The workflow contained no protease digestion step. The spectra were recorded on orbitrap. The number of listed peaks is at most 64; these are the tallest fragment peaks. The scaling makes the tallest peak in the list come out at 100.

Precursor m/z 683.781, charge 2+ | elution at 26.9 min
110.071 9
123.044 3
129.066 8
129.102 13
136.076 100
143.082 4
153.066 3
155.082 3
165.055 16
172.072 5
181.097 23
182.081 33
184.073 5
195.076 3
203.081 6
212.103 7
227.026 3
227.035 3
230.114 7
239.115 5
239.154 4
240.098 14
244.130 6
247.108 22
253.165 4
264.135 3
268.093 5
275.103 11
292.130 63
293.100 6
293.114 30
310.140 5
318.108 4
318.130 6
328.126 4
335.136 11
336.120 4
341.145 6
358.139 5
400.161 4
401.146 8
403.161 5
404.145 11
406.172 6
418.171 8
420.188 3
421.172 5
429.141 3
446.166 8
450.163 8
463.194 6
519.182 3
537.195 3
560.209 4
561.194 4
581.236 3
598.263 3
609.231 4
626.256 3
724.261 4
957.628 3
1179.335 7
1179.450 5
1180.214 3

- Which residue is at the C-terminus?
  The residue is tyrosine (Y).

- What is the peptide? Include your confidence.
  YQNGYDSTQQY, 99%

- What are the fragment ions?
  136.076	immonium Y
292.130	b2
182.081	y1
293.114	y2-NH3
335.136	NGY internal
275.103	b2-NH3
446.166	b4-NH3
450.163	NGYD internal
230.114	TQ internal
212.103	TQ-H2O internal
463.194	b4
406.172	b3
421.172	y3-NH3
172.072	NG internal
310.140	y2
609.231	b5-NH3
336.120	GYD internal
724.261	b6-NH3
420.188	y3-H2O
598.263	a5
626.256	b5
264.135	a2

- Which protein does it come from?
  Probable ATP-dependent RNA helicase DDX5 (DDX5, P17844), residues 567 to 577.

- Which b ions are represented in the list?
  b2, b3, b4 and b5.

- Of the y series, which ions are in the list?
  y1 and y2.

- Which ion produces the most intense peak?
  What appears at m/z 136.076 is immonium Y, namely the immonium ion of tyrosine.